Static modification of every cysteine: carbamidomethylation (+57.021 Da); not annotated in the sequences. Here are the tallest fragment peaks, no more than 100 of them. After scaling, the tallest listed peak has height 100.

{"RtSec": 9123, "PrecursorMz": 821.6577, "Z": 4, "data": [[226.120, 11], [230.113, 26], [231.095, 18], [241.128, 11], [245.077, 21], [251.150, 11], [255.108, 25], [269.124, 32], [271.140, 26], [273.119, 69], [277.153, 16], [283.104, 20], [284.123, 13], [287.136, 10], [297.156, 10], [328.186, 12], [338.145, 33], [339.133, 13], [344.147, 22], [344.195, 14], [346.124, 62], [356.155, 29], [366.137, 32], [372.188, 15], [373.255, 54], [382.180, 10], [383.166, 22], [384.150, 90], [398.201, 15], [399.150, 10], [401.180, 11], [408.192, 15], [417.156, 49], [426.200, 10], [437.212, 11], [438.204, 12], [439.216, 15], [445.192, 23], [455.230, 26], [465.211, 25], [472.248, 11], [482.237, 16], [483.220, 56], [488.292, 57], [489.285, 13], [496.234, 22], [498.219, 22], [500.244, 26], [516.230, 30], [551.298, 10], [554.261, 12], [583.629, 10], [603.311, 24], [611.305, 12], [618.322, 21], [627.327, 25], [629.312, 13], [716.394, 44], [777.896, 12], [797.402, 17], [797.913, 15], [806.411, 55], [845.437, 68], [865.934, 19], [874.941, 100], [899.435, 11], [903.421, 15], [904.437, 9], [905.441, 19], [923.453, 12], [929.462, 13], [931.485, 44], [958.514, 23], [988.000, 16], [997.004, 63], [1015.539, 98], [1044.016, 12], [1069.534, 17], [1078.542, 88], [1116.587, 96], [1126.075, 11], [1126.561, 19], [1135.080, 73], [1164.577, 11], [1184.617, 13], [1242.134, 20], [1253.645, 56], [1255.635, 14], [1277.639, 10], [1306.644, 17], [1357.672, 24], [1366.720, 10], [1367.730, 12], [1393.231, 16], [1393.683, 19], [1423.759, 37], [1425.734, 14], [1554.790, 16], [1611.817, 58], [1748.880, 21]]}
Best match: GATGNVATEDVLYMLHGMGLHTGIELDDVVR
Reliability: 99%
Precursor error: +0.1 ppm; Intensity explained: 71%; Bond coverage: 24 of 30; Protein's organism: Cupriavidus metallidurans; Neutral mass: 3282.602 Da; Residues whose order the peaks leave open: G1-T3, A7-T8, V29-R31
Peak annotations:
373.255  y(3)
603.311  y(5)
716.394  y(6)
845.437  y(7)
958.514  y(8)
1015.539  y(9)
1116.587  y(10)
1253.645  y(11)
627.327  y(11)^2+
1366.720  y(12)
1423.759  y(13)
1554.790  y(14)
777.896  y(14)^2+
1611.817  y(15)
806.411  y(15)^2+
1748.880  y(16)
874.941  y(16)^2+
583.629  y(16)^3+
931.485  y(17)^2+
997.004  y(18)^2+
1078.542  y(19)^2+
1135.080  y(20)^2+
1184.617  y(21)^2+
1242.134  y(22)^2+
1306.644  y(23)^2+
230.113  b(3)
287.136  b(4)
401.180  b(5)
500.244  b(6)
618.322  y(11)-H2O^2+
797.402  y(15)-H2O^2+
865.934  y(16)-H2O^2+
988.000  y(18)-H2O^2+
1069.534  y(19)-H2O^2+
1126.075  y(20)-H2O^2+
1126.561  y(20)-NH3^2+
269.124  b(4)-H2O
383.166  b(5)-H2O
384.150  b(5)-NH3
482.237  b(6)-H2O
483.220  b(6)-NH3
554.261  b(7)-NH3
472.248  a(6)
231.095  internal TE
245.077  internal ED
251.150  internal LH
255.108  internal TGN-H2O
271.140  internal GNV
273.119  internal TGN
277.153  internal LY
328.186  internal DVL
344.147  internal EDV
346.124  internal TED
372.188  internal TGNV
408.192  internal LYM
445.192  internal TEDV
1367.730  y(12) iso1

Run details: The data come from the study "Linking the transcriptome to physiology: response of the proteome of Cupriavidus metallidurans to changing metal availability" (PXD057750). The sample was taken from Cupriavidus metallidurans CH34. The sample: medium: Tris-buffered mineral salt medium with sodium gluconate. Protease for the digest: trypsin. Fragmentation: HCD; instrument: Orbitrap Exploris 480.